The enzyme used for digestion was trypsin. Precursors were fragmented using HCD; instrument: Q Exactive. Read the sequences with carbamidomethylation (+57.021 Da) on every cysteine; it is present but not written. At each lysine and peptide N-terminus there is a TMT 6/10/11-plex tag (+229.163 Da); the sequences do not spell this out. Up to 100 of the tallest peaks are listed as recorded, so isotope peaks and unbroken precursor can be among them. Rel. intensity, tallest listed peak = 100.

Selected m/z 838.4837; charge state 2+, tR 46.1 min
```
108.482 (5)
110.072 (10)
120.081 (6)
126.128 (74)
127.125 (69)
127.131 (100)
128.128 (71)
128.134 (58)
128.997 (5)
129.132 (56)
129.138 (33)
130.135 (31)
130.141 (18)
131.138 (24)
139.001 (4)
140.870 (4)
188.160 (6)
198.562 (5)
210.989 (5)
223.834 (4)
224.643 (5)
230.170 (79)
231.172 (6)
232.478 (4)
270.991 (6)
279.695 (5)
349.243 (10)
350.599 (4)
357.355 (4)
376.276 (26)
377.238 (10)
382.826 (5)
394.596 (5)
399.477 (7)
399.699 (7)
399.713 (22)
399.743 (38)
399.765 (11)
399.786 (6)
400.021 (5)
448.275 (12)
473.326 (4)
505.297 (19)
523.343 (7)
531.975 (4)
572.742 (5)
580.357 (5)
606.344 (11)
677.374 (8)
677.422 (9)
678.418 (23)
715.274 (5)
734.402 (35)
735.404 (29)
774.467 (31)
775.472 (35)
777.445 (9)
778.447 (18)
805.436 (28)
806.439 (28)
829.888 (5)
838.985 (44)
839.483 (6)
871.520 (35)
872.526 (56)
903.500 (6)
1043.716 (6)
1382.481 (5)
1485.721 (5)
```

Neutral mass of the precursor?
Applying (m/z − 1.00728) × 2 yields 1674.953 Da.

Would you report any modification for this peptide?
No, none to report.

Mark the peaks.
y1 +K = 376.276, y2 +F = 523.343, y3 +G = 580.357, y4 +P = 677.422, y5 +P = 774.467, y6 +P = 871.520, b1 +F = 377.238, b2 +A = 448.275, b3 +G = 505.297, b4 +T = 606.344, b5 +A = 677.374, b6 +G = 734.402, b7 +A = 805.436, a1 = 349.243, a7 = 777.445, imm F = 120.081, intact tag = 230.170, reporter ion = 126.128, reporter ion = 127.125, reporter ion = 127.131, reporter ion = 128.128, reporter ion = 128.134, reporter ion = 129.132, reporter ion = 129.138, reporter ion = 130.135, reporter ion = 130.141, reporter ion = 131.138, intact tag 13C = 231.172, b6 13C = 735.404, b7 13C = 806.439

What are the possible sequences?
1) FAGTAGAPPPGFK 99%

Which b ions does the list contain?
b1, b2, b3, b4, b5, b6 and b7.

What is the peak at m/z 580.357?
The peak at m/z 580.357 belongs to y3, i.e. the last 3 residues (GFK), charge 1+.